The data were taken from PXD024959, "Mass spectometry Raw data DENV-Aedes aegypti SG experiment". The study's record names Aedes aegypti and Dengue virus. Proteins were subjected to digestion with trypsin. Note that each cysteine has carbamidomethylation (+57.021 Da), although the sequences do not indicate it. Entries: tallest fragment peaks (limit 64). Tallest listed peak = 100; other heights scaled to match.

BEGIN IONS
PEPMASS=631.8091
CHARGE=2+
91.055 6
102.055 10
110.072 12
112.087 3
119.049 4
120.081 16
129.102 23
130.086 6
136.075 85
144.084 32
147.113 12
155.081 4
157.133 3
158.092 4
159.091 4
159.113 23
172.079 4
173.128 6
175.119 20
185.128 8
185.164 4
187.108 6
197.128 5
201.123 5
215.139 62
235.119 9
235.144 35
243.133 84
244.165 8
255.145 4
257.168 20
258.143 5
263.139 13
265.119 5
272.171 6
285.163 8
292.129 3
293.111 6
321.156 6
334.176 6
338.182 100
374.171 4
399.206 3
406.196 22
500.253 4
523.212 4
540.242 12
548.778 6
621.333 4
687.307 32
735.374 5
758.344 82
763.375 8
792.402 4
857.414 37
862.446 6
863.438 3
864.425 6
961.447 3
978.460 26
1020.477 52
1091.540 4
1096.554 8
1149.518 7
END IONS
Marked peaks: y(1) 175.119 | y(2) 338.182 | y(4) 540.242 | y(5) 687.307 | y(6) 758.344 | y(7) 857.414 | y(8) 1020.477 | y(9) 1149.518 | b(2) 243.133 | b(3) 406.196 | y(1)-NH3 158.092 | y(2)-NH3 321.156 | y(4)-NH3 523.212 | a(2) 215.139 | int. YV-CO 235.144 | int. YV 263.139 | int. EY-CO 265.119 | int. EY 293.111 | int. YVA 334.176 | E immonium 102.055 | R-NH3 immonium 112.087 | F immonium 120.081 | Y immonium 136.075
Sequences that fit:
  LEYVAFSDYR, 0.99
Mods: none | Monoisotopic mass: 1261.5979 Da | Intensity explained: 69% | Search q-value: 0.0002 | Precursor neutral mass: 1261.604 Da